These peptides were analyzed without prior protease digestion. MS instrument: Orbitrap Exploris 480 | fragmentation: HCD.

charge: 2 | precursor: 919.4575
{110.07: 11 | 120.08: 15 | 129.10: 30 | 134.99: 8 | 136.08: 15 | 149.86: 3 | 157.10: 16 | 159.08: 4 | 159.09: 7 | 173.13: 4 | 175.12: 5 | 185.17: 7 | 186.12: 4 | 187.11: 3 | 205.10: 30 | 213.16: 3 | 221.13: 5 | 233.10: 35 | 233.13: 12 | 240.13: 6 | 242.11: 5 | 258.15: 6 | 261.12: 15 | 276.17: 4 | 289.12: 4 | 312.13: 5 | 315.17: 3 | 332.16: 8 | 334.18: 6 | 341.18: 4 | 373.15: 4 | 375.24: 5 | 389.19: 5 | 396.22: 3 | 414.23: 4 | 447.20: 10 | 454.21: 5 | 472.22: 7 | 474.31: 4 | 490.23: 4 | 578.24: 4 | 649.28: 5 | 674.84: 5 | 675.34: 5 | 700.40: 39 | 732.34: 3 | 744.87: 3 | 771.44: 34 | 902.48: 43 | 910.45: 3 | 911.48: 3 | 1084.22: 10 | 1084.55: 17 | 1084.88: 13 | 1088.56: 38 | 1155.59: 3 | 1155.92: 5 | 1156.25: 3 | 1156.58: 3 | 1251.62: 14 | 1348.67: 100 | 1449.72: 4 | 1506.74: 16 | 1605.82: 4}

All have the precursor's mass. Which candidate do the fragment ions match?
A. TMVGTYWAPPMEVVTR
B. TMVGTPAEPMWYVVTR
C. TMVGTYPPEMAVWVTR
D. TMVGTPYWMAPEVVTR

Pick D, TMVGTPYWMAPEVVTR. How many b and y ions match? 13 for A, 14 for B, 13 for C and 18 for D.

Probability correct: 0.90
Marked peaks: 1348.67 -> y11, 902.48 -> y8, 700.40 -> y6, 1088.56 -> y9, 233.10 -> b2, 771.44 -> y7, 129.10 -> internal-VG-CO, 205.10 -> a2, 157.10 -> internal-VG, 1506.74 -> y13, 261.12 -> internal-PY, 136.08 -> immonium Y, 1251.62 -> y10, 233.13 -> internal-PY-CO, 447.20 -> internal-PYW, 332.16 -> b3, 472.22 -> b5-H2O, 159.09 -> immonium W, 240.13 -> internal-VGT-H2O, 258.15 -> internal-VGT, 675.34 -> y11++ isotope, 175.12 -> y1, 674.84 -> y11++, 389.19 -> b4, 649.28 -> internal-PYWMA, 375.24 -> y3, 490.23 -> b5, 1449.72 -> y12, 474.31 -> y4, 276.17 -> y2, 1605.82 -> y14, 159.08 -> internal-GT, 578.24 -> internal-PYWM, 744.87 -> y13-H2O++, 910.45 -> parent-H2O++, 732.34 -> b7-H2O